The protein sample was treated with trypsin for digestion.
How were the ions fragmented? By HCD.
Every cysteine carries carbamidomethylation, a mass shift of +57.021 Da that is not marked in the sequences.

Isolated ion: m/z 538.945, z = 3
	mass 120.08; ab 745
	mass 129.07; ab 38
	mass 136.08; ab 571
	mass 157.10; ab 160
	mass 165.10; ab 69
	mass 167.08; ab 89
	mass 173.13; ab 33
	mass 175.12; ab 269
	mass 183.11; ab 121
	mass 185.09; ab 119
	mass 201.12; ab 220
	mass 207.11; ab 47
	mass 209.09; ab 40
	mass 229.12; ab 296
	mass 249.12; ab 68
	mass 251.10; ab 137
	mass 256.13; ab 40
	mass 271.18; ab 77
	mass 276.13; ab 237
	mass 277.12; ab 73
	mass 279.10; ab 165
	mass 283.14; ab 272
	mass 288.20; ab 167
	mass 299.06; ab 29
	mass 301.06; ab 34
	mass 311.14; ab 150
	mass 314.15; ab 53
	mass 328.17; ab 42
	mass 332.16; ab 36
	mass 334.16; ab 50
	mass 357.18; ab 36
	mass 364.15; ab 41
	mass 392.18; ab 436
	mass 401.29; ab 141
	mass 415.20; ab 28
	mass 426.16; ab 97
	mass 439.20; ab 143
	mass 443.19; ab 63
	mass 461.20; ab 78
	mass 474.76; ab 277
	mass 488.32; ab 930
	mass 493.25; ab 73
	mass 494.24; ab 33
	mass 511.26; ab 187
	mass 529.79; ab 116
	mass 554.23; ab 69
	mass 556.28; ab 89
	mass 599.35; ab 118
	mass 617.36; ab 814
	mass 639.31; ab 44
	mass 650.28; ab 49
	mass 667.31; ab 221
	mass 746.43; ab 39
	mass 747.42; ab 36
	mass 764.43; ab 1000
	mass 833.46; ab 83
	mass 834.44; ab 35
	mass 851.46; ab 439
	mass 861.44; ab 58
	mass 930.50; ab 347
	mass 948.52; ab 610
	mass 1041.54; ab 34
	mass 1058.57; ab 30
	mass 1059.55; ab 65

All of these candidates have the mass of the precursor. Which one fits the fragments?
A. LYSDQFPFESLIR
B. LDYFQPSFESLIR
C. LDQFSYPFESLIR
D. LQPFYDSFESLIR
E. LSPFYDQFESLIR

Answer B: LDYFQPSFESLIR.

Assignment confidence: confident, 99%
Assignments: 175.12 -> y1 | 288.20 -> y2 | 401.29 -> y3 | 488.32 -> y4 | 617.36 -> y5 | 764.43 -> y6 | 851.46 -> y7 | 948.52 -> y8 | 474.76 -> y8^2 | 229.12 -> b2 | 392.18 -> b3 | 667.31 -> b5 | 271.18 -> y2-17 | 599.35 -> y5-18 | 746.43 -> y6-18 | 834.44 -> y7-17 | 930.50 -> y8-18 | 1058.57 -> y9-18 | 1059.55 -> y9-17 | 529.79 -> y9-18^2 | 650.28 -> b5-17 | 201.12 -> a2 | 639.31 -> a5 | 157.10 -> int. PS-28 | 167.08 -> int. PS-18 | 185.09 -> int. PS | 251.10 -> int. DY-28 | 276.13 -> int. FQ | 279.10 -> int. DY | 283.14 -> int. YF-28 | 311.14 -> int. YF | 314.15 -> int. PSF-18 | 332.16 -> int. PSF | 364.15 -> int. SFE | 426.16 -> int. DYF | 439.20 -> int. YFQ | 461.20 -> int. PSFE | 554.23 -> int. DYFQ | 120.08 -> Imm-F | 136.08 -> Imm-Y